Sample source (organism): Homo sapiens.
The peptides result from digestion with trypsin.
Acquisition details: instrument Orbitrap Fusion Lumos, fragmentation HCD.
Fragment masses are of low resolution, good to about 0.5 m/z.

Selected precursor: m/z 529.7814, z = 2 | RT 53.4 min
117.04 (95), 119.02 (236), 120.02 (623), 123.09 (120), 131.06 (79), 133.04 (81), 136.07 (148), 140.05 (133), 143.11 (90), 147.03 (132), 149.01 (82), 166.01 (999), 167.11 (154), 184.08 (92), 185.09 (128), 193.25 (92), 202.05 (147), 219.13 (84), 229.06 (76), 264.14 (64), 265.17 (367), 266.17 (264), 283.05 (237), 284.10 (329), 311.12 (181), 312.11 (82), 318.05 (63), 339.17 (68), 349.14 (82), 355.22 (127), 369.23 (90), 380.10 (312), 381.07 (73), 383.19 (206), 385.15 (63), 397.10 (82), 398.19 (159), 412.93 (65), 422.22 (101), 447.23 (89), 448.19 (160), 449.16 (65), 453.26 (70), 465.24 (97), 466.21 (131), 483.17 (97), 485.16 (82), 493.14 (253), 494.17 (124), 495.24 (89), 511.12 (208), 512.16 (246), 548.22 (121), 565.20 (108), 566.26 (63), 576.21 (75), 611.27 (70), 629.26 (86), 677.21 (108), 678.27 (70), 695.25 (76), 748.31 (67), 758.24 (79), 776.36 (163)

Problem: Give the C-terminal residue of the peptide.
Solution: That is phenylalanine (F).

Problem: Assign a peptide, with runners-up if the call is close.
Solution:
* YFSLPSVVF 0.99

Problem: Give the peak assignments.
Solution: 120.02: immonium F, 166.01: y1, 265.17: y2, 283.05: a2, 311.12: b2, 380.10: b3-H2O, 381.07: b3-H2O iso1, 398.19: b3, 493.14: b4-H2O, 548.22: y5, 695.25: b6, 748.31: y7, 776.36: b7-H2O

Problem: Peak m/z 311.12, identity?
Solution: At m/z 311.12 the ion is b2, which denotes the first 2 residues (YF), charge 1+.

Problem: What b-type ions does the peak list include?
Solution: b2, b3 and b6.

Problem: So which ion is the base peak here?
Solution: The m/z 166.01 peak is y1, meaning the last residue (F), charge 1+.